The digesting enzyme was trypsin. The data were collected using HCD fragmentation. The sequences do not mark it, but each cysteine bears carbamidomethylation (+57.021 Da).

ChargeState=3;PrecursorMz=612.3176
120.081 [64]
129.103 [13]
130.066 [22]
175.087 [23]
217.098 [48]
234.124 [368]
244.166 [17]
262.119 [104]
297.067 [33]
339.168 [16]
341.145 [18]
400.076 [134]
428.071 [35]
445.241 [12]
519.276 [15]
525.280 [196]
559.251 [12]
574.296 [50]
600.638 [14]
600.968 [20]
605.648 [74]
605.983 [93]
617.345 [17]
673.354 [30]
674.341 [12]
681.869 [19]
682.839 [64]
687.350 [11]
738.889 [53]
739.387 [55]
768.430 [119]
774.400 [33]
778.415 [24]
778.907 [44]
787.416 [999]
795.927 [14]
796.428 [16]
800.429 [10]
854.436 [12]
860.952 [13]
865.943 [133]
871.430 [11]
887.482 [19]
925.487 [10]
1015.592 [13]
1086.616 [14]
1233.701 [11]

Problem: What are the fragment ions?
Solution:
244.166 → y2
445.241 → y4
673.354 → y6
774.400 → y7
887.482 → y8
1086.616 → y10
617.345 → y11++
681.869 → y12++
738.889 → y13++
787.416 → y14++
525.280 → y14+++
860.952 → y15++
262.119 → b2
129.103 → y1-H2O
778.415 → y14-H2O++
778.907 → y14-NH3++
234.124 → a2
341.145 → int(PNE)
559.251 → int(PNEFA)
687.350 → int(PNEFAK)
120.081 → immonium F
739.387 → y13++ isotope

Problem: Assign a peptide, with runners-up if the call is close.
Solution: NFPNEFAKLTVENSPK (0.99)